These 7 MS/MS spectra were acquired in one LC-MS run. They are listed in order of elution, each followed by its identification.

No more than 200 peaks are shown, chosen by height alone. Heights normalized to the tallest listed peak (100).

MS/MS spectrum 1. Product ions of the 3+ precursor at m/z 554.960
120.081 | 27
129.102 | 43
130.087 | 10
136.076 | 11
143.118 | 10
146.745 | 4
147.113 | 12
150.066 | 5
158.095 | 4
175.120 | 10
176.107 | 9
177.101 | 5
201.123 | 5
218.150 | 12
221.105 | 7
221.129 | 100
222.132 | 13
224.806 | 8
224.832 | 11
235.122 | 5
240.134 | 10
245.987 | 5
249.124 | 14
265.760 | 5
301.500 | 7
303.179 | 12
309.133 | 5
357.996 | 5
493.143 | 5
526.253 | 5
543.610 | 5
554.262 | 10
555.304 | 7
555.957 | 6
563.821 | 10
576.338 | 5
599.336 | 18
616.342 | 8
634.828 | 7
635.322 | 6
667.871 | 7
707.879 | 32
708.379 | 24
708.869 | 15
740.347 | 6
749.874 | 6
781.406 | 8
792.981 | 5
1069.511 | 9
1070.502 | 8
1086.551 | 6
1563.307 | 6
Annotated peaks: 147.113 = y(1) +K | 218.150 = y(2) +A | 576.338 = y(5) +TEK | 707.879 = y(12)++ | 781.406 = y(13)++ +F | 249.124 = b(2) +TF | 129.102 = y(1)-H2O | 130.087 = y(1)-NH3 | 201.123 = y(2)-NH3 | 1069.511 = b(9)-H2O | 749.874 = b(13)-H2O++ | 221.129 = a(2) | 120.081 = Imm-F | 136.076 = Imm-Y | 222.132 = a(2) isotope | 708.379 = y(12)++ isotope
Candidate: TFYDRPHAVTEKAK - 0.90

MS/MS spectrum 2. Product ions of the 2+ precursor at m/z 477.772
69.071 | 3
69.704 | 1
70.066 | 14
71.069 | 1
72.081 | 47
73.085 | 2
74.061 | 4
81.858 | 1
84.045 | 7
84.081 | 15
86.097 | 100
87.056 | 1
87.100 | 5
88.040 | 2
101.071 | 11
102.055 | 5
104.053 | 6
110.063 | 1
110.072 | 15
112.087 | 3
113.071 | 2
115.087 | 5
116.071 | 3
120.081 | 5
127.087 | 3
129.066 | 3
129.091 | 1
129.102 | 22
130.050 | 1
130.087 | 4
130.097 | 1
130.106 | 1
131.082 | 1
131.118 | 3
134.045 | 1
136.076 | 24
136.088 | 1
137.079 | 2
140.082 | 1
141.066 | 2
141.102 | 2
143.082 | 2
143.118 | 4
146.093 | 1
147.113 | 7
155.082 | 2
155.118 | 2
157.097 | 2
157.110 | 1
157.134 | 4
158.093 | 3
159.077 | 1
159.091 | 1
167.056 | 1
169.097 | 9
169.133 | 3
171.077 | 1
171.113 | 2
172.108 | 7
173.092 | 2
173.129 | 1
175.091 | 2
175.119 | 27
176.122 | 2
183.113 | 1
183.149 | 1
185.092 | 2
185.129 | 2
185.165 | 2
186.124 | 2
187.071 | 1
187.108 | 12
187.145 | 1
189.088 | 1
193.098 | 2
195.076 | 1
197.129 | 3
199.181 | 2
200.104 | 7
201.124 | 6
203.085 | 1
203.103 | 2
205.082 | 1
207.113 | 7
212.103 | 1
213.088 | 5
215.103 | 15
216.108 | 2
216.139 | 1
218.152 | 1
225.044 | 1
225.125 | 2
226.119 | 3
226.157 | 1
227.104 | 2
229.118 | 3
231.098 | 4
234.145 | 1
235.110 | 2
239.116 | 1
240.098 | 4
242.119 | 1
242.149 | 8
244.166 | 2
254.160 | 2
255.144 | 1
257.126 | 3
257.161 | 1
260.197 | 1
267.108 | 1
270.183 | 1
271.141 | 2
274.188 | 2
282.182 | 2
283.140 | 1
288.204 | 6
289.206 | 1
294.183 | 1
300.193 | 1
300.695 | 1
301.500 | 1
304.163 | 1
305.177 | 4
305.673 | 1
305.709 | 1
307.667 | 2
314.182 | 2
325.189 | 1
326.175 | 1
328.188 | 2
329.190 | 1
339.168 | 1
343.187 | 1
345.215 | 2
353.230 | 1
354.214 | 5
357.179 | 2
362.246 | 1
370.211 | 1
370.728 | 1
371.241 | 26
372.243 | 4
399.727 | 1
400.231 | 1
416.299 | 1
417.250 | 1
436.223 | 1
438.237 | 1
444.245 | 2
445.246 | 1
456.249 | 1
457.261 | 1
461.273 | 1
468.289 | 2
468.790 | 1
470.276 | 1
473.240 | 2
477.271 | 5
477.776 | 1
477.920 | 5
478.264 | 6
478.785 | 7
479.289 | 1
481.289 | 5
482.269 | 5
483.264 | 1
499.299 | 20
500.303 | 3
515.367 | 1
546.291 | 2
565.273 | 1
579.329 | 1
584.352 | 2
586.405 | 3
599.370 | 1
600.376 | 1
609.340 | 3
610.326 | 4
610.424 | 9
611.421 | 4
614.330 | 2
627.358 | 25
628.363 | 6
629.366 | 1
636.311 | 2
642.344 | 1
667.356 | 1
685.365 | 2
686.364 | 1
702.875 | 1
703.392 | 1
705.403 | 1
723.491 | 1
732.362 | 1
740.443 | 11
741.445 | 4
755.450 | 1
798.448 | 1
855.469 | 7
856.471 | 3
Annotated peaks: 175.119 = y(1) +R | 274.188 = y(2) +V | 371.241 = y(3) +P | 499.299 = y(4) +Q | 627.358 = y(5) +Q | 314.182 = y(5)++ | 740.443 = y(6) +I | 370.728 = y(6)++ | 855.469 = y(7) +D | 215.103 = b(2) +VD | 328.188 = b(3) +I | 456.249 = b(4) +Q | 157.110 = y(1)-H2O | 158.093 = y(1)-NH3 | 257.161 = y(2)-NH3 | 353.230 = y(3)-H2O | 354.214 = y(3)-NH3 | 481.289 = y(4)-H2O | 482.269 = y(4)-NH3 | 610.326 = y(5)-NH3 | 305.673 = y(5)-NH3++ | 438.237 = b(4)-H2O | 187.108 = a(2) | 300.193 = a(3) | 477.776 = prec++ | 169.133 = internal PV-CO | 197.129 = internal PV | 201.124 = internal DI-CO | 226.119 = internal QP | 229.118 = internal DI | 242.149 = internal IQ | 257.126 = internal QQ | 325.189 = internal QPV | 357.179 = internal DIQ | 370.211 = internal IQQ | 70.066 = Imm-P | 72.081 = Imm-V | 84.045 = Imm-Q-NH3 | 86.097 = Imm-L/I | 88.040 = Imm-D | 101.071 = Imm-Q | 112.087 = Imm-R-NH3 | 71.069 = Imm-P isotope | 73.085 = Imm-V isotope | 87.100 = Imm-L/I isotope | 176.122 = y(1) isotope | 216.108 = b(2) isotope | 329.190 = b(3) isotope | 372.243 = y(3) isotope | 500.303 = y(4) isotope | 628.363 = y(5) isotope | 629.366 = y(5) 2nd isotope | 741.445 = y(6) isotope | 856.471 = y(7) isotope
Candidate: VDIQQPVR - 0.99

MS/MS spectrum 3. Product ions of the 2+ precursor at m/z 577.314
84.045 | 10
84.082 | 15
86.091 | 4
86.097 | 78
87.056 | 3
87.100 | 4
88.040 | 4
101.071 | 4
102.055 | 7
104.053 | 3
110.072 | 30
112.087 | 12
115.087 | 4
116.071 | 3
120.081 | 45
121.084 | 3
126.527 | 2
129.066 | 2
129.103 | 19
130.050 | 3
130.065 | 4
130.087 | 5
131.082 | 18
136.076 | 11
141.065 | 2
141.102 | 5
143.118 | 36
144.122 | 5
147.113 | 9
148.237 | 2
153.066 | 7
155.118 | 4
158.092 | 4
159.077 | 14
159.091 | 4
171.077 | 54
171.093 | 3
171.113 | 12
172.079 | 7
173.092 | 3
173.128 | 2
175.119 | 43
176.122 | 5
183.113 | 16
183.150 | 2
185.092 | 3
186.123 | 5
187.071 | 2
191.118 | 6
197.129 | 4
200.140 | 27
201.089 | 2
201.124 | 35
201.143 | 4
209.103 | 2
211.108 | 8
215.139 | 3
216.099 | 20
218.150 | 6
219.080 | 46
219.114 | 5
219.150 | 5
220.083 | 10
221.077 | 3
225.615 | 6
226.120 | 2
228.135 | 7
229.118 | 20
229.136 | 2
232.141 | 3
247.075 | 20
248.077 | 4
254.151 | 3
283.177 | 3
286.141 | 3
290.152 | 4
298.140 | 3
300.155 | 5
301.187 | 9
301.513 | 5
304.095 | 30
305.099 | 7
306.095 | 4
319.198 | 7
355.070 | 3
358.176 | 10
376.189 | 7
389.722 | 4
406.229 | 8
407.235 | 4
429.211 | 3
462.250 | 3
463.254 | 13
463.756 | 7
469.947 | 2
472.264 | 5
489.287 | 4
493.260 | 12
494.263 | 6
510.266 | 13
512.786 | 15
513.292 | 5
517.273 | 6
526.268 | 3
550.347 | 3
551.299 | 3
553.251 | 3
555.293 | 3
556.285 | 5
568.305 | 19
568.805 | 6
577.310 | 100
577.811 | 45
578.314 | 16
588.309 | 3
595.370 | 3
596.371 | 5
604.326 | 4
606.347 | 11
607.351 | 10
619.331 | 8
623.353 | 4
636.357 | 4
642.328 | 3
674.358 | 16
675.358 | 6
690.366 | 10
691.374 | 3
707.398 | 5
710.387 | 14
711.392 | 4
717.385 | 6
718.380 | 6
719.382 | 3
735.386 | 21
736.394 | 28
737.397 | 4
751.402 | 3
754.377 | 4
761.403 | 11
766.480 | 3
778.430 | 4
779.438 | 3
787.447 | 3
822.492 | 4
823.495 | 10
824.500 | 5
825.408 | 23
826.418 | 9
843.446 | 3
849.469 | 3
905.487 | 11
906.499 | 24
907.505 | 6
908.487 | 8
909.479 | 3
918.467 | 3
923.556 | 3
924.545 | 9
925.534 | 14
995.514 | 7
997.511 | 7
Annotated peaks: 175.119 = y(1) +R | 489.287 = y(4) +TGR | 636.357 = y(5) +F | 707.398 = y(6) +A | 778.430 = y(7) +A | 389.722 = y(7)++ | 463.254 = y(8)++ +F | 512.786 = y(9)++ +V | 229.118 = b(2) +EV | 376.189 = b(3) +F | 158.092 = y(1)-NH3 | 472.264 = y(4)-NH3 | 619.331 = y(5)-NH3 | 690.366 = y(6)-NH3 | 761.403 = y(7)-NH3 | 908.487 = y(8)-NH3 | 211.108 = b(2)-H2O | 358.176 = b(3)-H2O | 429.211 = b(4)-H2O | 102.055 = a(1) | 201.124 = a(2) | 568.305 = prec-H2O++ | 577.310 = prec++ | 290.152 = internal FAA | 84.045 = Imm-E-H2O | 112.087 = Imm-R-NH3 | 120.081 = Imm-F | 121.084 = Imm-F isotope | 176.122 = y(1) isotope | 463.756 = y(8)++ isotope | 513.292 = y(9)++ isotope | 568.805 = prec-H2O++ isotope | 577.811 = prec++ isotope | 578.314 = prec++ 2nd isotope | 691.374 = y(6)-NH3 isotope | 779.438 = y(7) isotope
Candidate: EVFAAFTGRR - 0.90

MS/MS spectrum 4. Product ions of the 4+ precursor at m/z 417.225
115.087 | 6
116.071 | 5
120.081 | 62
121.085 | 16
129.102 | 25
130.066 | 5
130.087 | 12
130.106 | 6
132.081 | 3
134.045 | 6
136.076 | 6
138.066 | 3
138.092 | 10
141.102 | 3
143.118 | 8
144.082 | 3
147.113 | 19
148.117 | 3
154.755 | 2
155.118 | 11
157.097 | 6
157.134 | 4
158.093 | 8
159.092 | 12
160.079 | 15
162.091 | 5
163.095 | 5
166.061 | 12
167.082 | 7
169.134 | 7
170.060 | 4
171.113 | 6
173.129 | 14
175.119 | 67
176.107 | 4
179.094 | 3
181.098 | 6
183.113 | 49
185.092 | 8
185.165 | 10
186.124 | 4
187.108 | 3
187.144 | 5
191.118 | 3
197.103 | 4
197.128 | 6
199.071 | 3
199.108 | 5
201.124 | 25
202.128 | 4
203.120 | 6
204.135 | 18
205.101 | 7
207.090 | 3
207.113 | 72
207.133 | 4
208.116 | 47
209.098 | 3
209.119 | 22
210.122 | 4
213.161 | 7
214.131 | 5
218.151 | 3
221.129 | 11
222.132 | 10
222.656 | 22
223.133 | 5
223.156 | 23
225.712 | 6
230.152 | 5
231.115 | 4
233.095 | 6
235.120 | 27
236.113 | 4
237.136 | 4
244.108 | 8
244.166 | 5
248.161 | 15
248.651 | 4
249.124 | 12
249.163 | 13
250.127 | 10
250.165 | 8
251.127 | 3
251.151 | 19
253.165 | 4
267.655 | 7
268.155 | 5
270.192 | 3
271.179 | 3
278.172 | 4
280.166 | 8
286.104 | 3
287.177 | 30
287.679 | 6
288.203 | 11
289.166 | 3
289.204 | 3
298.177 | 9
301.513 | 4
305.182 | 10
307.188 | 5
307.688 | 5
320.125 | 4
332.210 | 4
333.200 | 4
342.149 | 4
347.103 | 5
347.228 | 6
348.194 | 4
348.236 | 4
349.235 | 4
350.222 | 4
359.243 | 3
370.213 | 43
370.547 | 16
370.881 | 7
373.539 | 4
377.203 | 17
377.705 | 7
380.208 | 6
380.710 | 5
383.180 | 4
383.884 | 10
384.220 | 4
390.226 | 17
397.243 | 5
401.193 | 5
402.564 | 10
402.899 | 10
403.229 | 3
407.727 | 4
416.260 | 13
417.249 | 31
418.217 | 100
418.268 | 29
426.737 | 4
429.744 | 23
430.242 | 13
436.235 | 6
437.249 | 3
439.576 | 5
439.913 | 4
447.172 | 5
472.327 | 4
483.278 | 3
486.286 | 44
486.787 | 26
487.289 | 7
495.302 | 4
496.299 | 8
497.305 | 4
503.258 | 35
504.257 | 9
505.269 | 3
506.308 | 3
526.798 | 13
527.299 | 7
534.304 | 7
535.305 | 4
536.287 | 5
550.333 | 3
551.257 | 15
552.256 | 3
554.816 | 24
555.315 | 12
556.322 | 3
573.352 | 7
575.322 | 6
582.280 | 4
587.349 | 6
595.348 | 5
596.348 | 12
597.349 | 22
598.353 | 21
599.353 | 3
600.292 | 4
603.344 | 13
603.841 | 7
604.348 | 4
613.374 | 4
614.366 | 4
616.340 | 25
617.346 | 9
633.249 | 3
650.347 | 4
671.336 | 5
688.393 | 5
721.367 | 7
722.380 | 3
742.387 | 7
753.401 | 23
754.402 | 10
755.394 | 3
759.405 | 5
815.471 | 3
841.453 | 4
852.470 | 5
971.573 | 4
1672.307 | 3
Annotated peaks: 175.119 = y(1) +R | 222.656 = y(3)++ +IR | 573.352 = y(4) +E | 287.177 = y(4)++ | 759.405 = y(6) +AD | 380.208 = y(6)++ | 429.744 = y(7)++ +V | 971.573 = y(8) +L | 486.286 = y(8)++ | 554.816 = y(9)++ +H | 370.213 = y(9)+++ | 603.344 = y(10)++ +P | 402.564 = y(10)+++ | 158.093 = y(1)-NH3 | 278.172 = y(4)-H2O++ | 742.387 = y(6)-NH3 | 841.453 = y(7)-NH3 | 342.149 = b(3)-H2O | 201.124 = a(2) | 350.222 = internal HLV | 202.128 = a(2) isotope | 287.679 = y(4)++ isotope | 370.547 = y(9)+++ isotope | 370.881 = y(9)+++ 2nd isotope | 380.710 = y(6)++ isotope | 402.899 = y(10)+++ isotope | 430.242 = y(7)++ isotope | 486.787 = y(8)++ isotope | 487.289 = y(8)++ 2nd isotope | 555.315 = y(9)++ isotope | 603.841 = y(10)++ isotope | 604.348 = y(10)++ 2nd isotope
Candidate: EVMTPHLVADEIRR - 0.99

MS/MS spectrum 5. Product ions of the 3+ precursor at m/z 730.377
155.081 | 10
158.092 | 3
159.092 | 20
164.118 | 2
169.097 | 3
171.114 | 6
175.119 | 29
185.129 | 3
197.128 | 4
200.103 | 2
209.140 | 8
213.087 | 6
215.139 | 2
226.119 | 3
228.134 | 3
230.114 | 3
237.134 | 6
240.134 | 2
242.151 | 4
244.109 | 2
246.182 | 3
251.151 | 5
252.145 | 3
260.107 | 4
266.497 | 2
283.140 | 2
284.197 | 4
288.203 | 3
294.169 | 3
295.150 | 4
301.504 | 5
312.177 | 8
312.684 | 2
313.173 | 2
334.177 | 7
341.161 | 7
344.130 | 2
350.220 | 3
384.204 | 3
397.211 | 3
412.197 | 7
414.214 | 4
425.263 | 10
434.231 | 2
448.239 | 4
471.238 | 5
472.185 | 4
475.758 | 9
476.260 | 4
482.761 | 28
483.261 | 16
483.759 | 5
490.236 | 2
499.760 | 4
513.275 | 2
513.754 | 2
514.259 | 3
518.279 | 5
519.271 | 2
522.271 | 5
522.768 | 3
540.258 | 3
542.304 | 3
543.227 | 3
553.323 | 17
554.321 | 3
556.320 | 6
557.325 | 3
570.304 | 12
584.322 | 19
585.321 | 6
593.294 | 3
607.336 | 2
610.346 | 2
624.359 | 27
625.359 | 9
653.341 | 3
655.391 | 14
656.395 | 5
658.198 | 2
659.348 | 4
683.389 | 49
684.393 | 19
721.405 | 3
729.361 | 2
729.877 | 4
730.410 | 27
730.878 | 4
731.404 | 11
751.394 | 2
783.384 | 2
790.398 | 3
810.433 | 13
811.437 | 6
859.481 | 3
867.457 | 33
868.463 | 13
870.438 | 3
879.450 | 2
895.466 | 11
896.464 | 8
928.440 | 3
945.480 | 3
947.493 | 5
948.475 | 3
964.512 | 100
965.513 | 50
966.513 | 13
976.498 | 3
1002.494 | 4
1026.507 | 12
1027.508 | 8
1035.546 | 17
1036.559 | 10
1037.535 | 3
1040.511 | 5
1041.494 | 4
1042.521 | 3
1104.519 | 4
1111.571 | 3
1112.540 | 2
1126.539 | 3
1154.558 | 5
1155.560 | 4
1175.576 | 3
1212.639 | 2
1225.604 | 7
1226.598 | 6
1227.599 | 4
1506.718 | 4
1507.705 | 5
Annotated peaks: 175.119 = y(1) +R | 312.177 = y(2) +H | 425.263 = y(3) +I | 553.323 = y(4) +Q | 624.359 = y(5) +A | 312.684 = y(5)++ | 810.433 = y(6) +W | 867.457 = y(7) +G | 434.231 = y(7)++ | 964.512 = y(8) +P | 482.761 = y(8)++ | 1035.546 = y(9) +A | 518.279 = y(9)++ | 1506.718 = y(13) | 171.114 = b(2) +LG | 334.177 = b(3) +Y | 584.322 = b(5) +LH | 683.389 = b(6) +V | 895.466 = b(8) +PD | 448.239 = b(8)++ | 1026.507 = b(9) +M | 513.754 = b(9)++ | 1154.558 = b(10) +Q | 1225.604 = b(11) +A | 783.384 = b(14)++ +PGW | 158.092 = y(1)-NH3 | 294.169 = y(2)-H2O | 295.150 = y(2)-NH3 | 607.336 = y(5)-NH3 | 397.211 = y(6)-NH3++ | 947.493 = y(8)-NH3 | 655.391 = a(6) | 155.081 = internal PG | 169.097 = internal AP | 197.128 = internal VP | 200.103 = internal QA | 209.140 = internal HV-CO | 213.087 = internal PD | 226.119 = internal APG | 237.134 = internal HV | 242.151 = internal QI | 244.109 = internal GW | 251.151 = internal LH | 260.107 = internal MQ | 341.161 = internal PGW | 344.130 = internal PDM | 350.220 = internal LHV | 412.197 = internal APGW | 414.214 = internal YLH | 471.238 = internal GYLH | 472.185 = internal PDMQ | 540.258 = internal PGWAQ | 543.227 = internal PDMQA | 653.341 = internal PGWAQI | 159.092 = Imm-W | 483.261 = y(8)++ isotope | 483.759 = y(8)++ 2nd isotope | 514.259 = b(9)++ isotope | 585.321 = b(5) isotope | 625.359 = y(5) isotope | 656.395 = a(6) isotope | 684.393 = b(6) isotope | 811.437 = y(6) isotope | 868.463 = y(7) isotope | 896.464 = b(8) isotope | 965.513 = y(8) isotope | 966.513 = y(8) 2nd isotope | 1027.508 = b(9) isotope | 1155.560 = b(10) isotope | 1226.598 = b(11) isotope | 1227.599 = b(11) 2nd isotope
Candidate: LGYLHVPDMQAPGWAQIHR - 0.99

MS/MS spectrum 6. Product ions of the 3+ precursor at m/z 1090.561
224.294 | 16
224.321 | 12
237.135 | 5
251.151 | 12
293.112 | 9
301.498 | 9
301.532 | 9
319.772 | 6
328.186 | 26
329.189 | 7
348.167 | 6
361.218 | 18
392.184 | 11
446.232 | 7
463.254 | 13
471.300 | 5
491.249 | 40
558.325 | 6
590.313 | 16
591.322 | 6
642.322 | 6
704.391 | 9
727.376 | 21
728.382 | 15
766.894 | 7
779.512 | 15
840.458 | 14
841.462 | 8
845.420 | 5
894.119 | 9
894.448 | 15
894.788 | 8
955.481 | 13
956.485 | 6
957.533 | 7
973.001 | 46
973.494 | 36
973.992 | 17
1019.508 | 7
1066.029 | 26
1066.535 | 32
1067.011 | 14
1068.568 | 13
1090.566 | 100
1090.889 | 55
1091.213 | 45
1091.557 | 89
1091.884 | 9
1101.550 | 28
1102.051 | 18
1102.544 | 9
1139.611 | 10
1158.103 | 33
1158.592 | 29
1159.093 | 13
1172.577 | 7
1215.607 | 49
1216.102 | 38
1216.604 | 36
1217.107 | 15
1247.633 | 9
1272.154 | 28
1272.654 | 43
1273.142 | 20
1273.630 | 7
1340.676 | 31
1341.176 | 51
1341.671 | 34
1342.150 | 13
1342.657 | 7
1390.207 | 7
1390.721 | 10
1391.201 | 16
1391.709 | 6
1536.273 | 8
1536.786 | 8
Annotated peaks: 361.218 = y(3) +SVR | 704.391 = y(6) +TIE | 1247.633 = y(11) | 766.894 = y(13)++ +ER | 973.001 = y(17)++ | 1066.029 = y(19)++ +GE | 1101.550 = y(20)++ +A | 1158.103 = y(21)++ +L | 1215.607 = y(22)++ +D | 1272.154 = y(23)++ +L | 1340.676 = y(24)++ +H | 1390.207 = y(25)++ +V | 1536.273 = y(27)++ +EY | 328.186 = b(3) +VVE | 491.249 = b(4) +Y | 590.313 = b(5) +V | 727.376 = b(6) +H | 840.458 = b(7) +L | 955.481 = b(8) +D | 1068.568 = b(9) +L | 1139.611 = b(10) +A | 463.254 = a(4) | 237.135 = internal VH | 251.151 = internal HL | 293.112 = internal EY | 392.184 = internal VEY | 329.189 = b(3) isotope | 591.322 = b(5) isotope | 728.382 = b(6) isotope | 841.462 = b(7) isotope | 956.485 = b(8) isotope | 973.494 = y(17)++ isotope | 973.992 = y(17)++ 2nd isotope | 1066.535 = y(19)++ isotope | 1102.051 = y(20)++ isotope | 1102.544 = y(20)++ 2nd isotope | 1216.102 = y(22)++ isotope | 1216.604 = y(22)++ 2nd isotope | 1217.107 = y(22)++ 3rd isotope | 1272.654 = y(23)++ isotope | 1341.176 = y(24)++ isotope | 1341.671 = y(24)++ 2nd isotope | 1536.786 = y(27)++ isotope
Candidate: VVEYVHLDLAGEPSVEEREVVSETIESVR - 0.99

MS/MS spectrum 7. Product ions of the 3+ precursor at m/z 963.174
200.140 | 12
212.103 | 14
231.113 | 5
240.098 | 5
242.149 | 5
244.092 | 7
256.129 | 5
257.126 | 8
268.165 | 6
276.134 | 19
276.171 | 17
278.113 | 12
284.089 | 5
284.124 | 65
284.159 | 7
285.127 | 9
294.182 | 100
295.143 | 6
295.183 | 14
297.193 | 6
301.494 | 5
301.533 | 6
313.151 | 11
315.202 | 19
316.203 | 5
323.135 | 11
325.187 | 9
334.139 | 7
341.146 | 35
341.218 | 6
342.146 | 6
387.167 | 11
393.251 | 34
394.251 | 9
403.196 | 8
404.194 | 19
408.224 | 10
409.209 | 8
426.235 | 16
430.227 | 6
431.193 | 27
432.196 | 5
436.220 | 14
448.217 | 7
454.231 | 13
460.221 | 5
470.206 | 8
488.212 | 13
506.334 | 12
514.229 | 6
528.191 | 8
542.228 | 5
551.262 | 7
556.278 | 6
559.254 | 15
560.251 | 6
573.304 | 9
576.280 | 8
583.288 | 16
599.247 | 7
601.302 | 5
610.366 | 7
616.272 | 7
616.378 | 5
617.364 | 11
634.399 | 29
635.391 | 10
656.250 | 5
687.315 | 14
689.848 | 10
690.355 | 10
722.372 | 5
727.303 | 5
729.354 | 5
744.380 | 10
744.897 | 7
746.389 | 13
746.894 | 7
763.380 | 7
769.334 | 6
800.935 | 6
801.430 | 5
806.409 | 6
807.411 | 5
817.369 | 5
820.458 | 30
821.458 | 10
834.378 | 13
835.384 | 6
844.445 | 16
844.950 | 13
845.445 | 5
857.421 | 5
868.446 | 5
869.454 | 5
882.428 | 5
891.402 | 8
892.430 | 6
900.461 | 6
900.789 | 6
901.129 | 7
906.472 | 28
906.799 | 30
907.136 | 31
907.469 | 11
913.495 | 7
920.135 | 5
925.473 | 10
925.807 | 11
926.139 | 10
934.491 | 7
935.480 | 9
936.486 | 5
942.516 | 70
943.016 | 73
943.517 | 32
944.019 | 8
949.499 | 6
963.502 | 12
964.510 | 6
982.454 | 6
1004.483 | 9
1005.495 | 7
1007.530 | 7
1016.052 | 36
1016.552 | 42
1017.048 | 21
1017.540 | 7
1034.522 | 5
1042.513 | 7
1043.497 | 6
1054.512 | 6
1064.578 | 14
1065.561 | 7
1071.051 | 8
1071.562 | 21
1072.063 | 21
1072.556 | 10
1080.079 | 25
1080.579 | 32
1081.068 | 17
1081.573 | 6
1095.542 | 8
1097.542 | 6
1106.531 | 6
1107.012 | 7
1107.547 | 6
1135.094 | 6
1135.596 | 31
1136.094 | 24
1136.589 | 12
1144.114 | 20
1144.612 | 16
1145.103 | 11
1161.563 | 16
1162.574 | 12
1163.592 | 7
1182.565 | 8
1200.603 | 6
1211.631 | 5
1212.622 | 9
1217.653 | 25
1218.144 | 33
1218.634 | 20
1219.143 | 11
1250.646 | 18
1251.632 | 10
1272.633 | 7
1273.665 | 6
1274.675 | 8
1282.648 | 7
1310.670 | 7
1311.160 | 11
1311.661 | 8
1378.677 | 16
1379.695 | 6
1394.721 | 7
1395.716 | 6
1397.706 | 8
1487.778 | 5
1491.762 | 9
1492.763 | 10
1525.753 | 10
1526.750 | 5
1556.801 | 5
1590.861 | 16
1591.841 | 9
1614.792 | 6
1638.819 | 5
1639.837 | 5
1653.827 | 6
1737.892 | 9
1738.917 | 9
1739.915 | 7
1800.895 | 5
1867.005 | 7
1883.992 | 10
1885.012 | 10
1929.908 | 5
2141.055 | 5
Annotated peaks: 294.182 = y(2) +FK | 393.251 = y(3) +V | 506.334 = y(4) +L | 634.399 = y(5) +Q | 820.458 = y(7) +AD | 935.480 = y(8) +D | 1161.563 = y(10) +PE | 1274.675 = y(11) +L | 1487.778 = y(13) +GR | 800.935 = y(14)++ +L | 844.445 = y(15)++ +S | 1883.992 = y(17) +PV | 942.516 = y(17)++ | 1016.052 = y(18)++ +F | 1080.079 = y(19)++ +Q | 1144.114 = y(20)++ +Q | 1217.653 = y(21)++ +F | 1310.670 = y(23)++ +GE | 906.472 = y(24)+++ +P | 925.473 = y(25)+++ +G | 268.165 = b(3) +IGP | 325.187 = b(4) +G | 454.231 = b(5) +E | 601.302 = b(6) +F | 729.354 = b(7) +Q | 857.421 = b(8) +Q | 1004.483 = b(9) +F | 1200.603 = b(11) +PV | 1034.522 = b(19)++ | 276.171 = y(2)-H2O | 617.364 = y(5)-NH3 | 1867.005 = y(17)-NH3 | 1007.530 = y(18)-NH3++ | 1071.562 = y(19)-NH3++ | 1135.094 = y(20)-H2O++ | 1135.596 = y(20)-NH3++ | 1273.665 = y(22)-NH3++ | 436.220 = b(5)-H2O | 583.288 = b(6)-H2O | 1182.565 = b(22)-H2O++ | 297.193 = a(4) | 426.235 = a(5) | 573.304 = a(6) | 212.103 = internal GPG | 242.149 = internal QL | 244.092 = internal DQ | 257.126 = internal QQ | 276.134 = internal FQ | 284.124 = internal PGE | 284.159 = internal PVS | 334.139 = internal GEF | 341.146 = internal GPGE | 341.218 = internal QLV | 404.194 = internal FQQ | 431.193 = internal PGEF | 528.191 = internal PEDAD | 551.262 = internal FQQF | 559.254 = internal PGEFQ | 610.366 = internal PVSLGR | 656.250 = internal PEDADQ | 687.315 = internal PGEFQQ | 285.127 = internal PGE isotope | 295.183 = y(2) isotope | 342.146 = internal GPGE isotope | 394.251 = y(3) isotope | 432.196 = internal PGEF isotope | 801.430 = y(14)++ isotope | 821.458 = y(7) isotope | 844.950 = y(15)++ isotope | 845.445 = y(15)++ 2nd isotope | 906.799 = y(24)+++ isotope | 907.136 = y(24)+++ 2nd isotope | 907.469 = y(24)+++ 3rd isotope | 925.807 = y(25)+++ isotope | 926.139 = y(25)+++ 2nd isotope | 936.486 = y(8) isotope | 943.016 = y(17)++ isotope | 943.517 = y(17)++ 2nd isotope | 944.019 = y(17)++ 3rd isotope | 1005.495 = b(9) isotope | 1016.552 = y(18)++ isotope | 1017.048 = y(18)++ 2nd isotope | 1072.063 = y(19)-NH3++ isotope | 1072.556 = y(19)-NH3++ 2nd isotope | 1080.579 = y(19)++ isotope | 1136.094 = y(20)-NH3++ isotope | 1136.589 = y(20)-NH3++ 2nd isotope | 1144.612 = y(20)++ isotope | 1162.574 = y(10) isotope | 1218.144 = y(21)++ isotope
Candidate: IGPGEFQQFPVSLGRLPEDADQLVFK - 0.99

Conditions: Sample: Streptomyces peucetius subsp. caesius. The digest was prepared with trypsin. Fragmentation: HCD; instrument: Q Exactive HF.